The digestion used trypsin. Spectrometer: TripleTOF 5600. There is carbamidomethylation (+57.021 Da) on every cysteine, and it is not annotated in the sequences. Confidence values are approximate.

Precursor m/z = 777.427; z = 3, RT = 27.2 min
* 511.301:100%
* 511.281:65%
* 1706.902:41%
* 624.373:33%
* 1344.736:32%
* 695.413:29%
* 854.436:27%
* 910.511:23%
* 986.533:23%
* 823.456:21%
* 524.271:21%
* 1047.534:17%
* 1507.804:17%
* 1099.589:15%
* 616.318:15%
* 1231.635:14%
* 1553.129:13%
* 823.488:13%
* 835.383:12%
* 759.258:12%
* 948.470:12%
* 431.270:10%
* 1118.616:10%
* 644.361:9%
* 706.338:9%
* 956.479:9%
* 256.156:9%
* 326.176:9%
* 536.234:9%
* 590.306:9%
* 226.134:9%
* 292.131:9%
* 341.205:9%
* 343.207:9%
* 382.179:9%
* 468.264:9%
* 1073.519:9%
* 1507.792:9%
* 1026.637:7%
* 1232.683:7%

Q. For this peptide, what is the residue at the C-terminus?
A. Arginine, R.

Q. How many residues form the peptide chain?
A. Number of residues: 22.

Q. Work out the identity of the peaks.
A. y5^2 (256.156); internal YQ (292.131); y3-NH3 (326.176); y3 (343.207); y5 (511.301); y6 (624.373); y7 (695.413); b7 (706.338); y8 (823.488); b8 (835.383); b9 (948.470); y9 (986.533); b10 (1047.534); y10 (1099.589); b12 (1231.635); b13 (1344.736); b14 (1507.804); b16 (1706.902)

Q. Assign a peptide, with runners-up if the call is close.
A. TPFTSTAELVALLYQAIPAPAR, probability 99%

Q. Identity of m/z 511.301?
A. m/z 511.301 represents y5, namely the last 5 residues (PAPAR), charge 1+.